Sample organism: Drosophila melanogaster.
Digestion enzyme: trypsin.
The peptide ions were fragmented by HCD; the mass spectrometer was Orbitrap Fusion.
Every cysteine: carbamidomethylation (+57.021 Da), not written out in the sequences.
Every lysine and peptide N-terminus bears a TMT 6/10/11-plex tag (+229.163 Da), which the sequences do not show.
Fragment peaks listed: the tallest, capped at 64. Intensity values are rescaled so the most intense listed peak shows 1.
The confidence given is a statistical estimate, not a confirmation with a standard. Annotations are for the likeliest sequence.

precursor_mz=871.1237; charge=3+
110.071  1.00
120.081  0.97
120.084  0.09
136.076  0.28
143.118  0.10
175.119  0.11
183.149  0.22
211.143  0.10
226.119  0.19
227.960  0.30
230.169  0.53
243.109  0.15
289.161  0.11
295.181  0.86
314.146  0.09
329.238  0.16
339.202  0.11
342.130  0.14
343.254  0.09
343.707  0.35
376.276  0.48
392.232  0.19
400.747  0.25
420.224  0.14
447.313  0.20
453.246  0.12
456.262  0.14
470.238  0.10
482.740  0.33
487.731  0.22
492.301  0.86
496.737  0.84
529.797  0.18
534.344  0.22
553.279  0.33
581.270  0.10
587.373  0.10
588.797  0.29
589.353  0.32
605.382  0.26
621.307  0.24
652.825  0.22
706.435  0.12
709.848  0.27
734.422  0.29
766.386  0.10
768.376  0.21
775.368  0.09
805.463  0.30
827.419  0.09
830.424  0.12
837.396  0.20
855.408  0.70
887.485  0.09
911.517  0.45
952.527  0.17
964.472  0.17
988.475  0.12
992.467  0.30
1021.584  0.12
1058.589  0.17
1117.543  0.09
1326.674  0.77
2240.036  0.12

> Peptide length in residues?
19 residues.

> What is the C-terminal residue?
Lysine [K].

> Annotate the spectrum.
y1 +K = 376.276, y2 +A = 447.313, y3 +S = 534.344, y4 +A = 605.382, y5 +E = 734.422, y6 +A = 805.463, y7 +F = 952.527, b3 +DFE = 621.307, b4 +F = 768.376, b5 +S = 855.408, b6 +H = 992.467, b6 2+ = 496.737, b7 2+ +I = 553.279, b8 2+ +A = 588.797, b9 2+ +Q = 652.825, b10 2+ +N = 709.848, b11 2+ +I = 766.386, b12 2+ +Q = 830.424, y4-H2O = 587.373, b5-H2O = 837.396, b6-H2O 2+ = 487.731, a6 = 964.472, int. QN = 243.109, int. AQN = 314.146, imm H = 110.071, imm F = 120.081, whole tag = 230.169

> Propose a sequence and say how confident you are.
1) DFEFSHIAQNIQFAEASAK 99%

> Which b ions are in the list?
b3, b4, b5, b6, b7, b8, b9, b10, b11 and b12.

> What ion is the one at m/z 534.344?
Peak m/z 534.344 -> y3: the last 3 residues (SAK), charge 1+.

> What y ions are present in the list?
y1, y2, y3, y4, y5, y6 and y7.